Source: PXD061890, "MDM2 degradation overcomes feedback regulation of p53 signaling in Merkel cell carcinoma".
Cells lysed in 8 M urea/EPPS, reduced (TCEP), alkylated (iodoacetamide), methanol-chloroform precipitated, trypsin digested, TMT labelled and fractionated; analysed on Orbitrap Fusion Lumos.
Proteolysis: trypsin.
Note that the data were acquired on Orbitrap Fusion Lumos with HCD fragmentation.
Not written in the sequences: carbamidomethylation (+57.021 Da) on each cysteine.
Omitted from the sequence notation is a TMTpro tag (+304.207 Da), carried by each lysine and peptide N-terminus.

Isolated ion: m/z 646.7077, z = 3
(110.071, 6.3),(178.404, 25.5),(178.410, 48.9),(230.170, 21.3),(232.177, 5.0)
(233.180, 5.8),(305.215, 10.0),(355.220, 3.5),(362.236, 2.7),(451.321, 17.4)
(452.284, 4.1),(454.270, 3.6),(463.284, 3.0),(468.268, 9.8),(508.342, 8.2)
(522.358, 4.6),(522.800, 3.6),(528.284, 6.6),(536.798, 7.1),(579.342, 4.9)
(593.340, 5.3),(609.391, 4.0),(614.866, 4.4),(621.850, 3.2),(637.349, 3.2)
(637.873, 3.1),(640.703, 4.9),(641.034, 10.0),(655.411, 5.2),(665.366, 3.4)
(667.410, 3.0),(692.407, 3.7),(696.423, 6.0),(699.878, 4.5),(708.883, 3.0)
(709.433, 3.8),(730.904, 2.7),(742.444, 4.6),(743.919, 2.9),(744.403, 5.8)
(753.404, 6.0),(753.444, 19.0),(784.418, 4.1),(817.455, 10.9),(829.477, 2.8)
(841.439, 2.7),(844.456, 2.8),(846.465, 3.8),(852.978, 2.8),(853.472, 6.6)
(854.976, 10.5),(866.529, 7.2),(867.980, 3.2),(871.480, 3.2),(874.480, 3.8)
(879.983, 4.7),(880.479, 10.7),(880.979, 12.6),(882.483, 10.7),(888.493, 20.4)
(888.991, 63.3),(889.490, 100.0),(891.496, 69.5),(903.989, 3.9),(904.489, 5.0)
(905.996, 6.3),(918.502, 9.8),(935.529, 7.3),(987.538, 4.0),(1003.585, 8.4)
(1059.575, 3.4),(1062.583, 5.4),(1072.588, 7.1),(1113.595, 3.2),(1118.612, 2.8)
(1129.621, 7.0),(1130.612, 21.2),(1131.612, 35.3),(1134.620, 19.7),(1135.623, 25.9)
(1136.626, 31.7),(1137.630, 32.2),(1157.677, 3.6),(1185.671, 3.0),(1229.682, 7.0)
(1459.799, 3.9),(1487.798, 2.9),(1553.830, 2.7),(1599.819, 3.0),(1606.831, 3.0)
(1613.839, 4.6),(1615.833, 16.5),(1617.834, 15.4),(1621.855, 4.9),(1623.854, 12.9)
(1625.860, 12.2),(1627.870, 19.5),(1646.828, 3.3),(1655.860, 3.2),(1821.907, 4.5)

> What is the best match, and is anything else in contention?
1. FTRPEHLGSSAK - almost certain, 99%

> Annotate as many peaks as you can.
mz,ion
110.07,Imm-H
305.22,whole tag
355.22,b3++
451.32,y1
452.28,b1
468.27,b5++
522.36,y2
528.28,b6-NH3++
536.80,b6++
593.34,b7++
609.39,y3
621.85,b8++
640.70,precursor-H2O+++
641.03,precursor-NH3+++
665.37,b9++
692.41,b3-NH3
696.42,y4
699.88,b10-H2O++
708.88,b10++
709.43,b3
743.92,y11++
744.40,b11++
753.44,y5
866.53,y6
918.50,b5-NH3
935.53,b5
1003.59,y7
1072.59,b6
1157.68,a7
1185.67,b7
1229.68,y9
1459.80,a11
1487.80,b11